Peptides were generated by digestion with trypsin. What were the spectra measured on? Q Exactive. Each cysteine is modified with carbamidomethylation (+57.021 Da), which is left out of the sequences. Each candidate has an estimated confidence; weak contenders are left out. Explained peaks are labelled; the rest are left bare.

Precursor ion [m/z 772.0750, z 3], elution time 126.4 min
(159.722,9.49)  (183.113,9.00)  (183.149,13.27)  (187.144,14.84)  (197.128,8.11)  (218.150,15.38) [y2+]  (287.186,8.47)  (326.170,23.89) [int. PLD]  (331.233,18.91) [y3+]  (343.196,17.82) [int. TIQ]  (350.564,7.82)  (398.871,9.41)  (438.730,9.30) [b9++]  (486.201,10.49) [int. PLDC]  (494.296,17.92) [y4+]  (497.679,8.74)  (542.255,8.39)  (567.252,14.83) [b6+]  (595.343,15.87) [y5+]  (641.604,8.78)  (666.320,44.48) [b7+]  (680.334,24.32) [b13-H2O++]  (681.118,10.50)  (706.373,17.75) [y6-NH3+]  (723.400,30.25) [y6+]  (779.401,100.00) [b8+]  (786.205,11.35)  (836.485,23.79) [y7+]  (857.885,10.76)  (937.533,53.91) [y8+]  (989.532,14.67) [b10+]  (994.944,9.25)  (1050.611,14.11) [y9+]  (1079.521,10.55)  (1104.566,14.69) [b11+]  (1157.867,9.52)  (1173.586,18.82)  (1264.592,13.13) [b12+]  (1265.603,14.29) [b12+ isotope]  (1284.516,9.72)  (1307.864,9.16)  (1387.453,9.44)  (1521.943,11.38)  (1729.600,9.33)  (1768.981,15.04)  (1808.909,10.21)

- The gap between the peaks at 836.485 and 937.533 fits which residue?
  Delta = 101.048; match: threonine (T) (residue mass 101.048).

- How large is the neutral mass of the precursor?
  Evaluating 3 × (m/z − 1.00728) gives 2313.203 Da.

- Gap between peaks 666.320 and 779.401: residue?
  Taking the difference yields 113.081, in agreement with leucine or isoleucine (L/I), residue mass 113.084.

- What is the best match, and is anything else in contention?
  - VGADSHVLPLDCITIQTYLAK (confidence 0.99)

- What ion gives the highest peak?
  The ion b8+ gives the peak at m/z 779.401; it corresponds to the first 8 residues (VGADSHVL), charge 1+.

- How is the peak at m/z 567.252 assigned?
  The annotation at m/z 567.252 is b6+, which stands for the first 6 residues (VGADSH), charge 1+.

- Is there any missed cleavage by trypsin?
  Count: 0.